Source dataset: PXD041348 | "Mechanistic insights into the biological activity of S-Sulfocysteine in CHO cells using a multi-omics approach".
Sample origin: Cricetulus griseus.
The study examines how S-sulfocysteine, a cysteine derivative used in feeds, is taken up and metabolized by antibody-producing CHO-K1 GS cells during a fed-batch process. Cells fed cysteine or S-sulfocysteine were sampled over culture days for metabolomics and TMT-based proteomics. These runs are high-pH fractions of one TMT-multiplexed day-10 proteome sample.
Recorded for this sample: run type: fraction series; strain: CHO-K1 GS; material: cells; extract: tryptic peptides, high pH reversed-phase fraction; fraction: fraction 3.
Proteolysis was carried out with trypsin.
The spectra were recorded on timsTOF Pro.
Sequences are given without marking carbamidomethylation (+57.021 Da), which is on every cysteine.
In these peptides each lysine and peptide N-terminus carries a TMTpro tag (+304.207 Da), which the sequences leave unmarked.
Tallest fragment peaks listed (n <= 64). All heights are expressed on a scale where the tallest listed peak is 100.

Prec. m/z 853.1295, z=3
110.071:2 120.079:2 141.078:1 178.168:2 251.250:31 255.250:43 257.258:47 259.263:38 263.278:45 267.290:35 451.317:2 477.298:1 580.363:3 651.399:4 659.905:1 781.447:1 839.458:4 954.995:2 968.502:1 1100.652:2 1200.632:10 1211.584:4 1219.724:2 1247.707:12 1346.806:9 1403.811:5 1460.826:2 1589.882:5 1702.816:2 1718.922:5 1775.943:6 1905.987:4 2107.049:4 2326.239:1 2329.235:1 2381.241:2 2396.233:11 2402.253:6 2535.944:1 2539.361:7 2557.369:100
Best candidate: KTDFFVGGEEGMAEK - firm, 99%
Precursor mass error: -1.9 ppm | Share of listed intensity explained: 38% | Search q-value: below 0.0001 | Stretches of unproven order: K1-D3
Peaks accounted for:
110.071 2 n/a
120.079 2 imm. F
141.078 1 n/a
178.168 2 n/a
251.250 31 n/a
255.250 43 n/a
257.258 47 n/a
259.263 38 n/a
263.278 45 n/a
267.290 35 n/a
451.317 2 y1
477.298 1 b3^2
580.363 3 y2
651.399 4 y3
659.905 1 n/a
781.447 1 n/a
839.458 4 y5
954.995 2 n/a
968.502 1 y6
1100.652 2 b4
1200.632 10 n/a
1211.584 4 y9
1219.724 2 a5
1247.707 12 b5
1346.806 9 b6
1403.811 5 b7
1460.826 2 b8
1589.882 5 b9
1702.816 2 y13-NH3
1718.922 5 b10
1775.943 6 b11
1905.987 4 n/a
2107.049 4 b14
2326.239 1 n/a
2329.235 1 n/a
2381.241 2 n/a
2396.233 11 n/a
2402.253 6 n/a
2535.944 1 n/a
2539.361 7 n/a
2557.369 100 prec